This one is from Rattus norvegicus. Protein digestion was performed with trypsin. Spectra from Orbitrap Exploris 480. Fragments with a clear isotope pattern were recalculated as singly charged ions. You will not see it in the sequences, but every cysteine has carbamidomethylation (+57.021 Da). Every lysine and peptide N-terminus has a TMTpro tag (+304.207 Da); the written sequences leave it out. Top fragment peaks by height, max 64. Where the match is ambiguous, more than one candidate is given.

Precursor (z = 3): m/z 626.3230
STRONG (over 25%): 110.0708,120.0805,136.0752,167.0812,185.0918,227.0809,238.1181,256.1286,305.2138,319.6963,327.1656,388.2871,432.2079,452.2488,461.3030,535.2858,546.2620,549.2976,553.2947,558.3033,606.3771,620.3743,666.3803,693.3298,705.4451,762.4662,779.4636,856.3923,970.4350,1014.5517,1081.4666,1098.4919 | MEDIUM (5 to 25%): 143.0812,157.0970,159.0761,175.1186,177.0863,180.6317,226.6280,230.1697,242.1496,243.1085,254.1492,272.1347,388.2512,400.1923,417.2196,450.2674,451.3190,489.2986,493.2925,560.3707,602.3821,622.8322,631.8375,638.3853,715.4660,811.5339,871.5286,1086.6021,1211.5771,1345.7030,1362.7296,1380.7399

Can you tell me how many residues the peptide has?
12 residues in total.

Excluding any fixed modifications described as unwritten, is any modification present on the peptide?
Yes, modified as follows: oxidation on M1.

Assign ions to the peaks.
175.1186 is y1 | 417.2196 is y3 | 546.2620 is y4 | 693.3298 is y5 | 856.3923 is y6 | 970.4350 is y7 | 1098.4919 is y8 | 1211.5771 is y9 | 452.2488 is b1 | 553.2947 is b2 | 666.3803 is b3 | 779.4636 is b4 | 272.1347 is y2-NH3 | 400.1923 is y3-NH3 | 1081.4666 is y8-NH3 | 489.2986 is b2-CH4SO | 535.2858 is b2-H2O | 602.3821 is b3-CH4SO | 715.4660 is b4-CH4SO | 638.3853 is a3 | 120.0805 is Imm-F | 136.0752 is Imm-Y | 305.2138 is whole tag

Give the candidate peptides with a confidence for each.
M(ox)TILQNYFEQNR
Est. probability: 0.99
Other contenders: nothing close

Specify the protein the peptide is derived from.
V-type proton ATPase subunit G (Atp6v1g1, B2GUV5), residues 81 to 92.

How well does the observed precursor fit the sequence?
With a calculated m/z of 626.3231, the error comes to -0.1 ppm.

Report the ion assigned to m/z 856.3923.
The identity of the m/z 856.3923 peak is y6: the last 6 residues (YFEQNR), charge 1+.